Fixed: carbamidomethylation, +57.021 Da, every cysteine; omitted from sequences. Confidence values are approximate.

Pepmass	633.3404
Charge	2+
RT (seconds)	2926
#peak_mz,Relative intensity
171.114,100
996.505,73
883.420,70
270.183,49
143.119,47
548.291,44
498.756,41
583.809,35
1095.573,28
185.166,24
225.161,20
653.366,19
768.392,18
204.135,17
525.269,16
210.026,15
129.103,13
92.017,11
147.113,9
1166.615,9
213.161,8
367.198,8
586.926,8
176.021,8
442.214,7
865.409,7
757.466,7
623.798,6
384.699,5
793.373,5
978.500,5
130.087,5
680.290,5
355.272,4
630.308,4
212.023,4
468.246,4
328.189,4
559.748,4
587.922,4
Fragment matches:
129.103: y1-H2O
130.087: y1-NH3
143.119: a2
147.113: y1
171.114: b2
185.166: int VI-CO
204.135: y2
213.161: int VI
270.183: b3
328.189: int VID
367.198: y3
384.699: y7 2+
442.214: y8 2+
468.246: y4
498.756: y9 2+
525.269: y5
548.291: y10 2+
583.809: y11 2+
653.366: y6
768.392: y7
865.409: y8-H2O
883.420: y8
978.500: y9-H2O
996.505: y9
1095.573: y10
1166.615: y11
Match: VAVIDDKGTYGK
How sure: 0.99
Lower-ranked matches: none
PTMs: none
Chemical formula: C56H92N14O19
Mass error: -0.1 ppm
Matched intensity: 86%
Backbone bonds with an ion: 11 of 11
Measured neutral mass: 1264.666 Da
Order taken from the database: none

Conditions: The sample was digested using trypsin. Recorded on Q Exactive.